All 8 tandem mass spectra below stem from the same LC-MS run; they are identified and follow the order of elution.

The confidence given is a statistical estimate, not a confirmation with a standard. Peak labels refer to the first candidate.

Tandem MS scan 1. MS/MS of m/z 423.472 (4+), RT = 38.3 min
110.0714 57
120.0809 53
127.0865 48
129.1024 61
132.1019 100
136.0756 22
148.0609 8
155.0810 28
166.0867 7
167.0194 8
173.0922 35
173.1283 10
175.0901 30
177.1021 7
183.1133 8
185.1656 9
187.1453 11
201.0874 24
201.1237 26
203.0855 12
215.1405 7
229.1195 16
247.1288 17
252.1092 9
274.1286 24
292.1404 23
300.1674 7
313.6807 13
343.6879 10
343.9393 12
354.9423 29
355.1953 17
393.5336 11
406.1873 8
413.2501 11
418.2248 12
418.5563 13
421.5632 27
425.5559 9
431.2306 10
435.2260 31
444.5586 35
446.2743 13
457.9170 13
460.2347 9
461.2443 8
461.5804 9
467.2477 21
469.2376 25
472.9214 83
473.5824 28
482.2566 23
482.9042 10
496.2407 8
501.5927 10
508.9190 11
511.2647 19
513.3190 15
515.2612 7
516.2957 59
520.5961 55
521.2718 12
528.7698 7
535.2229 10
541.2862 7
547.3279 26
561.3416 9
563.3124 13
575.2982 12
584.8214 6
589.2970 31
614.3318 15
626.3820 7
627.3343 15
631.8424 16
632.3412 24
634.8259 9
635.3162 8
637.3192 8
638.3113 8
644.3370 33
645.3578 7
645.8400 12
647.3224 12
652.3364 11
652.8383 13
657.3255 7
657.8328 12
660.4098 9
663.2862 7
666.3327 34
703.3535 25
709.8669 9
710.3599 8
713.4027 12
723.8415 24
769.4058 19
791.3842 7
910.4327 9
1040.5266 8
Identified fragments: 132.1019 is y1 +L; 247.1288 is y2 +D; 467.2477 is y12+++; 155.0810 is b2 +GP; 292.1404 is b3 +H; 406.1873 is b4 +N; 535.2229 is b5 +E; 663.2862 is b6 +Q; 791.3842 is b7 +K; 528.7698 is b9++ +HK; 666.3327 is b12++ +AGF; 444.5586 is b12+++; 482.2566 is b13+++ +L; 520.5961 is b14+++ +D; 229.1195 is y2-H2O; 634.8259 is y11-NH3++; 274.1286 is b3-H2O; 910.4327 is b8-H2O; 657.3255 is b12-H2O++; 127.0865 is a2; 110.0714 is H immonium; 120.0809 is F immonium
ID: GPHNEQKHKAGFLDL
Posterior probability: 0.99
Next best: -
PTMs: none
Chemical formula: C75H115N23O22
Protein's organism: Homo sapiens

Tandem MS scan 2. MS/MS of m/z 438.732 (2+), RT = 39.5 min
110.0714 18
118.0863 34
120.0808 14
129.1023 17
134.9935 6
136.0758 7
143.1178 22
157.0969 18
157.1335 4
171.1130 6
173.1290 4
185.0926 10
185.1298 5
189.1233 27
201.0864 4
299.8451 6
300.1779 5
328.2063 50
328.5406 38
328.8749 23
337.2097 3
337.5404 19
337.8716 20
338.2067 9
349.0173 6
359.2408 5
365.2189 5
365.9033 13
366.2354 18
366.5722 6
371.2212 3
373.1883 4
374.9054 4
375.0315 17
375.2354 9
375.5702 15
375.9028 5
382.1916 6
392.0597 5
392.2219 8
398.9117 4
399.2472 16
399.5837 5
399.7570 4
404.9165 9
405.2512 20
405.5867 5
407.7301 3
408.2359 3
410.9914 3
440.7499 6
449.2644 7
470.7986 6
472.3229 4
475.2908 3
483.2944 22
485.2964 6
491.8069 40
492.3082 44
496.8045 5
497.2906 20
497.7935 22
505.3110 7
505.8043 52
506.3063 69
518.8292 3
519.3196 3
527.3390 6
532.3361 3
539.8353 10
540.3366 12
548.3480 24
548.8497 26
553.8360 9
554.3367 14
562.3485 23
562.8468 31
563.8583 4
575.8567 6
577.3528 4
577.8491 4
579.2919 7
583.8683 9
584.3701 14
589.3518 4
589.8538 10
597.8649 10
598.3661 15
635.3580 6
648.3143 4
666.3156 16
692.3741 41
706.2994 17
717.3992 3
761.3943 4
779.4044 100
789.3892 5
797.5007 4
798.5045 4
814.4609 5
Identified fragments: 359.2408 is y3 +ARI; 506.3063 is y4 +F; 635.3580 is y5 +E; 692.3741 is y6 +G; 779.4044 is y7 +S; 185.0926 is b2 +PS; 373.1883 is b7++; 761.3943 is y7-H2O; 157.0969 is a2; 120.0808 is F immonium
ID: PSGEFARI
Posterior probability: 0.99
Next best: -
PTMs: none
Chemical formula: C39H61N11O12
Protein's organism: Homo sapiens

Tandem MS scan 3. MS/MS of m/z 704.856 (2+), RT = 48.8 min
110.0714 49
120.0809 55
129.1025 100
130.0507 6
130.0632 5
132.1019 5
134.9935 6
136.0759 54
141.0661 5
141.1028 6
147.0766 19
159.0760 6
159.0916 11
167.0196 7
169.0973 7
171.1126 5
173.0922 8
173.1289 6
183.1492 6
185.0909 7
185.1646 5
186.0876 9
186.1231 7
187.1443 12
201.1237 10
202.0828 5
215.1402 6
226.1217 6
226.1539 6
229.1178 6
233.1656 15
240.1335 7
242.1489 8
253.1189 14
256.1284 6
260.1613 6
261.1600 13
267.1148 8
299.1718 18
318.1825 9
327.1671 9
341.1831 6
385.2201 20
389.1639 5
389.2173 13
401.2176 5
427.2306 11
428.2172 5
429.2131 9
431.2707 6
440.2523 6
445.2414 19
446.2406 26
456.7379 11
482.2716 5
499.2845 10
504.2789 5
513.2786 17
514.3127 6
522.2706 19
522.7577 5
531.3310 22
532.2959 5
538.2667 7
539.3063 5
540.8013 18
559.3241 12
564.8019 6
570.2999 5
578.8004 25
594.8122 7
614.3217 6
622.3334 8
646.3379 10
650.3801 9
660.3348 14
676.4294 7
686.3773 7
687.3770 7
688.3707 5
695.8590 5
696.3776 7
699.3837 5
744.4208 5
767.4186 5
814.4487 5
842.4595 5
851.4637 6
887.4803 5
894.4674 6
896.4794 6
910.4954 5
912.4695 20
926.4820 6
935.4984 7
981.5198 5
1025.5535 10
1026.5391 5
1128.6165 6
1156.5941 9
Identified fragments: 253.1189 is y2 +YA; 385.2201 is b3 +RLD; 650.3801 is b5 +HK; 912.4695 is b7 +FD; 456.7379 is b7++; 1025.5535 is b8 +L; 513.2786 is b8++; 1156.5941 is b9 +M; 578.8004 is b9++; 660.3348 is b10++ +Y; 894.4674 is b7-H2O; 504.2789 is b8-H2O++; 110.0714 is H immonium; 120.0809 is F immonium; 136.0759 is Y immonium
ID: RLDHKFDLMYA
Posterior probability: 0.99
Next best: -
PTMs: none
Chemical formula: C64H97N17O17S

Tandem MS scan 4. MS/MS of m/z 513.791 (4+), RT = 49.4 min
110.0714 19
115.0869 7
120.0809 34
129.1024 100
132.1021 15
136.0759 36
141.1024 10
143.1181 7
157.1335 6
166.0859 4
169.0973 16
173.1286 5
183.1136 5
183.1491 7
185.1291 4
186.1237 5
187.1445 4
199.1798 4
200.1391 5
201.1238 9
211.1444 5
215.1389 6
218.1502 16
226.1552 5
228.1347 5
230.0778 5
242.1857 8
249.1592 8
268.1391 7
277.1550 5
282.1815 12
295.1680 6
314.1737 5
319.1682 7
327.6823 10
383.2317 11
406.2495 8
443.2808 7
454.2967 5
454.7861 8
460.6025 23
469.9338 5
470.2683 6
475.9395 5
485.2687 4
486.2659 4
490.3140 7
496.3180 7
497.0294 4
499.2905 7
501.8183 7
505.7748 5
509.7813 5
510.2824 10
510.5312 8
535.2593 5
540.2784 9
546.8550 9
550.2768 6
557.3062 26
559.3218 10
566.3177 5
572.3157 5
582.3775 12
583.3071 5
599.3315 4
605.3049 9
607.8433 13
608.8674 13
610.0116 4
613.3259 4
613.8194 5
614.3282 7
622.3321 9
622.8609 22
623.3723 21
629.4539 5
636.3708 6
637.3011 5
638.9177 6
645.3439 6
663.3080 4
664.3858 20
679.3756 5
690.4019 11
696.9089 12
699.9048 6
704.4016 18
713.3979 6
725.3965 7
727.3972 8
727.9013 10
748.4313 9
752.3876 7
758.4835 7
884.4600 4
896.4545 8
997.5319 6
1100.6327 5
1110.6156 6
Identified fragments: 218.1502 is y2 +KA; 758.4835 is y7; 1100.6327 is y10 +DNL; 607.8433 is y11++ +N; 664.3858 is y12++ +L; 699.9048 is y13++ +A; 748.4313 is y14++ +P; 499.2905 is y14+++; 566.3177 is y16+++ +SN; 242.1857 is b2 +IK; 557.3062 is b5 +NSN; 327.6823 is b6++ +P; 725.3965 is b7 +A; 200.1391 is y2-H2O; 201.1238 is y2-NH3; 599.3315 is y11-NH3++; 540.2784 is b5-NH3; 319.1682 is b6-NH3++
ID: IKNSNPALNDNLEKGLLKA
Posterior probability: 0.99
Next best: -
PTMs: none
Chemical formula: C89H154N26O29
Protein's organism: Homo sapiens

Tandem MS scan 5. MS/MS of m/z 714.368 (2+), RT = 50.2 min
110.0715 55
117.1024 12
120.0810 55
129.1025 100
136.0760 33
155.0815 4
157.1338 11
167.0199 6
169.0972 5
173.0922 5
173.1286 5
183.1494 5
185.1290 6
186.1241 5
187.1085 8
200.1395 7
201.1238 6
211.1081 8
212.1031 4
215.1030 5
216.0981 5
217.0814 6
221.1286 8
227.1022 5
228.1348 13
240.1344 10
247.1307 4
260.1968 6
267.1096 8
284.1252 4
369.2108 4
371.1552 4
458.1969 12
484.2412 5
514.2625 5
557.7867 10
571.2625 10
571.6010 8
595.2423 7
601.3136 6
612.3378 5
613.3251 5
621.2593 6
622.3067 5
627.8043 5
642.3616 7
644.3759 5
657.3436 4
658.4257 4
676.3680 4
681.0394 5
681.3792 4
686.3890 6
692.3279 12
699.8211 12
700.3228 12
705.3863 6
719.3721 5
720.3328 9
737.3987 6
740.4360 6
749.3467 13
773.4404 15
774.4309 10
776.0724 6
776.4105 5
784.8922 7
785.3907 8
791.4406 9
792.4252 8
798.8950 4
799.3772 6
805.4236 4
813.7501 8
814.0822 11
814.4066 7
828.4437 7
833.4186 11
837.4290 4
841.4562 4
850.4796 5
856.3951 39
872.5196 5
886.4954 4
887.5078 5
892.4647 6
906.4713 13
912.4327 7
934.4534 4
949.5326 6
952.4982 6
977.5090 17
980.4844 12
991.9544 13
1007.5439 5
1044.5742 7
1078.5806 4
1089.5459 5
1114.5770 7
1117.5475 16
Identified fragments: 644.3759 is y6; 791.4406 is y7 +F; 906.4713 is y8 +D; 977.5090 is y9 +A; 1114.5770 is y10 +H; 557.7867 is y10++; 622.3067 is y11++ +E; 185.1290 is b2 +AI; 912.4327 is b9; 773.4404 is y7-H2O; 157.1338 is a2; 228.1348 is int AGV; 110.0715 is H immonium; 120.0810 is F immonium
ID: AIEHADFAGVERL
Posterior probability: 0.99
Next best: -
PTMs: none
Chemical formula: C63H98N18O20
Protein's organism: Homo sapiens

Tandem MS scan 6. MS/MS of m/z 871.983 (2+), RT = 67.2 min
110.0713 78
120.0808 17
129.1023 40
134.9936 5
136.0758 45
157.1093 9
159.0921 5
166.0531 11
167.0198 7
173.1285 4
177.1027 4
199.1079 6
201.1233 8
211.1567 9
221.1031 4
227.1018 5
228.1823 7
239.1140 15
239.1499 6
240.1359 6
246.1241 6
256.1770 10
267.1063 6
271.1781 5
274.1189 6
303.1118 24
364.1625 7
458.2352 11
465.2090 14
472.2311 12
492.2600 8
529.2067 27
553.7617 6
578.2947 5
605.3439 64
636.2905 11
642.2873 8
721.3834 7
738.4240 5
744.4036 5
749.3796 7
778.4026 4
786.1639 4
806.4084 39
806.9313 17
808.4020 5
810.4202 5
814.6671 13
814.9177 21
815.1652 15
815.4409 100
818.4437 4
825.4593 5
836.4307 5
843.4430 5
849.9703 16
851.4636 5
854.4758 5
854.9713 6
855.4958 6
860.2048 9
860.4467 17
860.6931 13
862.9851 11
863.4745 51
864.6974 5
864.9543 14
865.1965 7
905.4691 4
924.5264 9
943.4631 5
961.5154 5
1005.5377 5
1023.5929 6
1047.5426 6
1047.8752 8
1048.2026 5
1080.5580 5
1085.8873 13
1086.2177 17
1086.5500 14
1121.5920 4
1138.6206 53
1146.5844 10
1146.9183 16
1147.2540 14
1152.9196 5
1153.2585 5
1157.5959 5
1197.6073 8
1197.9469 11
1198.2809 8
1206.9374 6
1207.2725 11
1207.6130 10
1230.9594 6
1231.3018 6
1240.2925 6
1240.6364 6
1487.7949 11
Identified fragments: 492.2600 is y4; 605.3439 is y5 +L; 1005.5377 is y9; 1487.7949 is y14; 744.4036 is y14++; 256.1770 is b2 +RV; 738.4240 is b7; 825.4593 is b8 +S; 924.5264 is b9 +V; 1023.5929 is b10 +V; 1138.6206 is b11 +D; 271.1781 is y2-NH3; 239.1499 is b2-NH3; 1121.5920 is b11-NH3; 228.1823 is a2; 862.9851 is precursor-H2O++; 863.4745 is precursor-NH3++
ID: RVPTANVSVVDLTCRL
Posterior probability: 0.90
Next best: -
PTMs: none
Chemical formula: C74H131N23O23S
Protein's organism: Homo sapiens

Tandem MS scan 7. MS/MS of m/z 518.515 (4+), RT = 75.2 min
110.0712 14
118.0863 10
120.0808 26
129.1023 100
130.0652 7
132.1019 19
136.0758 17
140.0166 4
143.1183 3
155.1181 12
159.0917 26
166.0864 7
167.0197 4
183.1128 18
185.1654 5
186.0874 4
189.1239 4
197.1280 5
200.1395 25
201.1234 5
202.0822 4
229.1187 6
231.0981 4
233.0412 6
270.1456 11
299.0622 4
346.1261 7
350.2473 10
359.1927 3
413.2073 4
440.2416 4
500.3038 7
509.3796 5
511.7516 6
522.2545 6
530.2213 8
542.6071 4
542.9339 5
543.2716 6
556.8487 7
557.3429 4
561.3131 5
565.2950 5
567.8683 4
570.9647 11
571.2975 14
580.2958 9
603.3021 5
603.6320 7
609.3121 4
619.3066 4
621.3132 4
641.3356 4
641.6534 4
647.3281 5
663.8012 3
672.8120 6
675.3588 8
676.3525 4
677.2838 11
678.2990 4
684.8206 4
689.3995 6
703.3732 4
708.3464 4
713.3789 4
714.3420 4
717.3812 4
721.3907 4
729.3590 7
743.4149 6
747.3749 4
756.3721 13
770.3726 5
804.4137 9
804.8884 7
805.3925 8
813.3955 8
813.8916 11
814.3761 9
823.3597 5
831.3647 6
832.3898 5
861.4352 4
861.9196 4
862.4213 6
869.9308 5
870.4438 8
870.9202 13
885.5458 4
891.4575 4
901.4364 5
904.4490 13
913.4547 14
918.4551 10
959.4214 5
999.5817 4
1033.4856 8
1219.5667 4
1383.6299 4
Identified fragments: 132.1019 is y1 +L; 200.1395 is b2 +AK; 721.3907 is b6; 511.7516 is b8++ +WD; 813.3955 is b13++; 542.6071 is b13+++; 869.9308 is b14++ +L; 580.2958 is b14+++; 913.4547 is b15++ +S; 609.3121 is b15+++; 647.3281 is b16+++ +N; 229.1187 is y2-NH3; 183.1128 is b2-NH3; 413.2073 is b4-NH3; 703.3732 is b6-H2O; 804.8884 is b13-NH3++; 861.4352 is b14-NH3++; 904.4490 is b15-H2O++; 359.1927 is int KTE; 522.2545 is int TEKY; 120.0808 is F immonium; 136.0758 is Y immonium; 159.0917 is W immonium; 805.3925 is b13-NH3++ isotope; 813.8916 is b13++ isotope
ID: AKTEKYWDGWFRGLSNL
Posterior probability: 0.90
Next best: -
PTMs: none
Chemical formula: C97H139N25O26
Protein's organism: Homo sapiens

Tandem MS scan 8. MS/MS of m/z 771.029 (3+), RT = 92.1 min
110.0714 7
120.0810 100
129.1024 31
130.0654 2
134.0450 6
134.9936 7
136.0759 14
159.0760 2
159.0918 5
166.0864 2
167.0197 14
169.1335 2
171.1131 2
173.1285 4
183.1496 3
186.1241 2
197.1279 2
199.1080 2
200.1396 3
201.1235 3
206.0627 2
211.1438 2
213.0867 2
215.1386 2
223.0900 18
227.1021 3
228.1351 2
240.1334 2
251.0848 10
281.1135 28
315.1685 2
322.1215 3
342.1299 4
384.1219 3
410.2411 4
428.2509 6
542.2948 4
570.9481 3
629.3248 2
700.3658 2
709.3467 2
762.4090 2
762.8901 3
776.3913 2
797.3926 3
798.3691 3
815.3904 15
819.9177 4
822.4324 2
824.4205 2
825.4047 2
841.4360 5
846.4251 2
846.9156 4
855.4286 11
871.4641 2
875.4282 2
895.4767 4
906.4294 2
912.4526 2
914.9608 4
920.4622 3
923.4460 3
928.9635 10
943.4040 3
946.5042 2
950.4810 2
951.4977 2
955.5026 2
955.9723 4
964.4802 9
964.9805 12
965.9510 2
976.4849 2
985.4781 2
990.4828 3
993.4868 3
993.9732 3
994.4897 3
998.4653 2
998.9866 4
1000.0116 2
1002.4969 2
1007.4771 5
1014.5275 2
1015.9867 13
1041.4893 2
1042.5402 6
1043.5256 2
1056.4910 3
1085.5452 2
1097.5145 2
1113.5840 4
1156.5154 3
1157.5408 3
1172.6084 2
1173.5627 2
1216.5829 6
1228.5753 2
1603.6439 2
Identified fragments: 134.0450 is y1 +D; 281.1135 is y2 +F; 384.1219 is y3 +C; 943.4040 is y8; 1056.4910 is y9 +I; 315.1685 is b3 +GEK; 428.2509 is b4 +L; 542.2948 is b5 +N; 700.3658 is b7 +GT; 815.3904 is b8 +D; 912.4526 is b9 +P; 1041.4893 is b10 +E; 1156.5154 is b11 +D; 762.8901 is b14++ +VIR; 819.9177 is b15++ +N; 855.4286 is b16++ +A; 928.9635 is b17++ +F; 964.4802 is b18++ +A; 1015.9867 is b19++ +C; 410.2411 is b4-H2O; 798.3691 is b8-NH3; 846.4251 is b16-H2O++; 846.9156 is b16-NH3++; 955.9723 is b18-NH3++; 1007.4771 is b19-NH3++; 159.0760 is a2; 199.1080 is int PE-CO; 200.1396 is int LN-CO; 213.0867 is int DP; 223.0900 is int CF-CO; 227.1021 is int PE; 228.1351 is int LN; 251.0848 is int CF; 322.1215 is int FAC; 342.1299 is int DPE; 120.0810 is F immonium; 964.9805 is b18++ isotope
ID: GEKLNGTDPEDVIRNAFACFD
Posterior probability: 0.99
Next best: -
PTMs: none
Chemical formula: C99H151N27O35S

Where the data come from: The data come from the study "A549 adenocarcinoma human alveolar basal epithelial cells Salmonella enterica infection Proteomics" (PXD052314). Organisms in this study: Escherichia coli and Homo sapiens. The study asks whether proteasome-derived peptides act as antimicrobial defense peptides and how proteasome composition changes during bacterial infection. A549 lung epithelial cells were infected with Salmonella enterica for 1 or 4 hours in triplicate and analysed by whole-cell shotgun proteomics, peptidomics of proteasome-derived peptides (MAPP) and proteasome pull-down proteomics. Sample conditions: strain: A549; material: cells. The spectra come from peptides that were not subjected to protease digestion. The instrument was Orbitrap Exploris 480, and the fragmentation method was HCD.